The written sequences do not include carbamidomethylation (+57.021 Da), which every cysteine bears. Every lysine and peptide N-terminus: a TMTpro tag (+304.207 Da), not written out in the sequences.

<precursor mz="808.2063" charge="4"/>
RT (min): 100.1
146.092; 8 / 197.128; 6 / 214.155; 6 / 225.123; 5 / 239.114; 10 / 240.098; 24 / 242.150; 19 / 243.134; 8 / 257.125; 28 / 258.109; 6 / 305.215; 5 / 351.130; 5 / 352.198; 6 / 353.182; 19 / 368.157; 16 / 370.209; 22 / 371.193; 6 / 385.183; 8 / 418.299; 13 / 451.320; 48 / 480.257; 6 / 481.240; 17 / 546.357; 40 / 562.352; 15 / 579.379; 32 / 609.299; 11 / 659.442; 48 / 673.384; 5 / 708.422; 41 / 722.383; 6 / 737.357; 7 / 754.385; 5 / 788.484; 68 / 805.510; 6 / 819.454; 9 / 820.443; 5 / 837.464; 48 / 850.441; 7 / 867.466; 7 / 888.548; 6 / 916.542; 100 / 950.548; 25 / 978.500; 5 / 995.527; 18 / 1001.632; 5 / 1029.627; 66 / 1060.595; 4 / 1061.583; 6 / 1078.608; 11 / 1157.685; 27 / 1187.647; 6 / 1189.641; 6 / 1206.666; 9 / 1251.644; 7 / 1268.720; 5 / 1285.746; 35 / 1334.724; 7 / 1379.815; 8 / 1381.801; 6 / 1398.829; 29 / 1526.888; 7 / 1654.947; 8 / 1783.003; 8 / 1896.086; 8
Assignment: LQLEQIQQLQQQLQQQLEEQK (99%)
Chemical formula: C128[13C]14H239N35[15N]4O45; Monoisotopic mass: 3228.7963 Da; Mass error: -0.1 ppm; Share of listed intensity explained: 84%; Bond coverage: 20 of 20; Species: Rattus norvegicus; Neutral mass: 3228.796 Da; Residues the ladder does not order: none
Marked peaks:
146.092; 8 <?> / 197.128; 6 <?> / 214.155; 6 <int(QL-CO)> / 225.123; 5 <int(LE-H2O)> / 239.114; 10 <?> / 240.098; 24 <int(EQ-H2O)> / 242.150; 19 <int(QL)> / 243.134; 8 <int(LE)> / 257.125; 28 <int(QQ)> / 258.109; 6 <int(EQ)> / 305.215; 5 <cleaved tag> / 351.130; 5 <?> / 352.198; 6 <?> / 353.182; 19 <int(QLE-H2O)> / 368.157; 16 <?> / 370.209; 22 <int(QIQ)> / 371.193; 6 <int(QLE)> / 385.183; 8 <int(QQQ)> / 418.299; 13 <b1> / 451.320; 48 <y1> / 480.257; 6 <?> / 481.240; 17 <?> / 546.357; 40 <b2> / 562.352; 15 <y2-NH3> / 579.379; 32 <y2> / 609.299; 11 <?> / 659.442; 48 <b3> / 673.384; 5 <?> / 708.422; 41 <y3> / 722.383; 6 <?> / 737.357; 7 <?> / 754.385; 5 <?> / 788.484; 68 <b4> / 805.510; 6 <?> / 819.454; 9 <y4-H2O> / 820.443; 5 <y4-NH3> / 837.464; 48 <y4> / 850.441; 7 <?> / 867.466; 7 <?> / 888.548; 6 <a5> / 916.542; 100 <b5> / 950.548; 25 <y5> / 978.500; 5 <?> / 995.527; 18 <?> / 1001.632; 5 <a6> / 1029.627; 66 <b6> / 1060.595; 4 <y6-H2O> / 1061.583; 6 <y6-NH3> / 1078.608; 11 <y6> / 1157.685; 27 <b7> / 1187.647; 6 <?> / 1189.641; 6 <y7-NH3> / 1206.666; 9 <y7> / 1251.644; 7 <?> / 1268.720; 5 <b8-NH3> / 1285.746; 35 <b8> / 1334.724; 7 <y8> / 1379.815; 8 <?> / 1381.801; 6 <b9-NH3> / 1398.829; 29 <b9> / 1526.888; 7 <b10> / 1654.947; 8 <b11> / 1783.003; 8 <b12> / 1896.086; 8 <b13>

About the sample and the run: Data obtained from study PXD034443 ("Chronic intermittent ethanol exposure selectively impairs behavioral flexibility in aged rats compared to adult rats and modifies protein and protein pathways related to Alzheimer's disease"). The material is from Rattus norvegicus. Conditions of this sample: material: hippocampus; time: young adult (8 weeks old at start); tmt mix: ethanol gavage and water gavage rats; fraction: 10. The digest was prepared with trypsin. Note that the instrument was Q Exactive HF.